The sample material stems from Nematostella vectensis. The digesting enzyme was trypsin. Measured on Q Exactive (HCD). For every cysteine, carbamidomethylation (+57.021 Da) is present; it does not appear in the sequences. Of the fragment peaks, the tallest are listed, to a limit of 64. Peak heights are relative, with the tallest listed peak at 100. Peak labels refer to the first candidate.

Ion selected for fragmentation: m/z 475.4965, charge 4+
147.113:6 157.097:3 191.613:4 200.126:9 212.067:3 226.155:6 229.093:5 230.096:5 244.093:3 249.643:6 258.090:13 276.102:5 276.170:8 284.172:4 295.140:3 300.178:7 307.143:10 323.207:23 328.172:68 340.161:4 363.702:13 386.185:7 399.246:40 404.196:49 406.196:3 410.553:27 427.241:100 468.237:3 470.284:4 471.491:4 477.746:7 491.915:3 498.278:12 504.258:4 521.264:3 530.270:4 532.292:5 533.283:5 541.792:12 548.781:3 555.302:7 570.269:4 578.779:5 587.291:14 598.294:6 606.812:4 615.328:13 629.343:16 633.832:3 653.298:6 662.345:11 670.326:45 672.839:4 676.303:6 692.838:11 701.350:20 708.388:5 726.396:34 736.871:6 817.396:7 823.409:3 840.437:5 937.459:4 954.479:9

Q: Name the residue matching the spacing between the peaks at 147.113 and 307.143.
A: Between the peaks lies a gap of 160.030, matching cysteine (C) with carbamidomethylation, for which the residue mass is 160.031.

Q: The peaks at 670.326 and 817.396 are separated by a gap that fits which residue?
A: The match is phenylalanine (F): gap 147.070, residue mass 147.068.

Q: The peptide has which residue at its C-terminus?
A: K, that is, lysine.

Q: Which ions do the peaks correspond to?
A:
mz,ion
147.113,y1
307.143,y2
404.196,y3
532.292,y4
629.343,y5
726.396,y6
363.702,y6^2+
840.437,y7
954.479,y8
477.746,y8^2+
541.792,y9^2+
615.328,y10^2+
410.553,y10^3+
672.839,y11^2+
701.350,y12^2+
736.871,y13^2+
328.172,b3
427.241,b4
498.278,b5
249.643,b5^2+
555.302,b6
670.326,b7
817.396,b8
530.270,b10^2+
587.291,b11^2+
386.185,y3-H2O
823.409,y7-NH3
937.459,y8-NH3
533.283,y9-NH3^2+
606.812,y10-NH3^2+
692.838,y12-NH3^2+
653.298,b7-NH3
521.264,b10-H2O^2+
578.779,b11-NH3^2+
300.178,a3
399.246,a4
470.284,a5
226.155,internal-PK
229.093,internal-NN
230.096,internal-PC-CO
244.093,internal-AGD
258.090,internal-PC
276.170,internal-FK
323.207,internal-PPK
504.258,internal-FKNN

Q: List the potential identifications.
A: RGNVAGDFKNNPPKPCK (very high, 99%)

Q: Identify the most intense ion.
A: m/z 427.241 is b4: the first 4 residues (RGNV), charge 1+.

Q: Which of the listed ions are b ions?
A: b3, b4, b5, b6, b7, b8, b10 and b11.